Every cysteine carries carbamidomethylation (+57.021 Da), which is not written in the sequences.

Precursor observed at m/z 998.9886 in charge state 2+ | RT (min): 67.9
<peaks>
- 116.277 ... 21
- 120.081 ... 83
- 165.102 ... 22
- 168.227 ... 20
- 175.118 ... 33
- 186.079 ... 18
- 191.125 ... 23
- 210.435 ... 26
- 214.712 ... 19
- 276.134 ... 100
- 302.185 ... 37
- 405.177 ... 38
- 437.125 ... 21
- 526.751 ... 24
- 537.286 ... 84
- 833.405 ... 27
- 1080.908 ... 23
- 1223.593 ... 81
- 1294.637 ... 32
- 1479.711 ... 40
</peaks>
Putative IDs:
- FQELGQAYQVLSNEQSR: 90%
Molecular formula: C86H133N25O30; Explained intensity: 56%; Bonds covered: 7 of 16; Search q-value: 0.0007; Protein's organism: Phaeodactylum tricornutum; Precursor neutral mass: 1995.963 Da; Order not fixed by the main ion series: F1-Q2, G5-Q6, Y8-V10, L11-S16
Identified fragments:
<peaks>
- 116.277 ... 21 [none]
- 120.081 ... 83 [Imm-F]
- 165.102 ... 22 [none]
- 168.227 ... 20 [none]
- 175.118 ... 33 [y1+]
- 186.079 ... 18 [none]
- 191.125 ... 23 [none]
- 210.435 ... 26 [none]
- 214.712 ... 19 [none]
- 276.134 ... 100 [b2+]
- 302.185 ... 37 [none]
- 405.177 ... 38 [b3+]
- 437.125 ... 21 [none]
- 526.751 ... 24 [none]
- 537.286 ... 84 [none]
- 833.405 ... 27 [y7+]
- 1080.908 ... 23 [none]
- 1223.593 ... 81 [y10+]
- 1294.637 ... 32 [y11+]
- 1479.711 ... 40 [y13+]
</peaks>

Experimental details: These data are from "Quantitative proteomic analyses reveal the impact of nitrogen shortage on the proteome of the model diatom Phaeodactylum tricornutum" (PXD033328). The biological material was derived from Phaeodactylum tricornutum. Sample conditions: strain: Pt1 CCMP2561; material: cells; time: 7 days. Digestion was done with trypsin. Fragmentation was carried out by HCD, with Q Exactive HF as the instrument.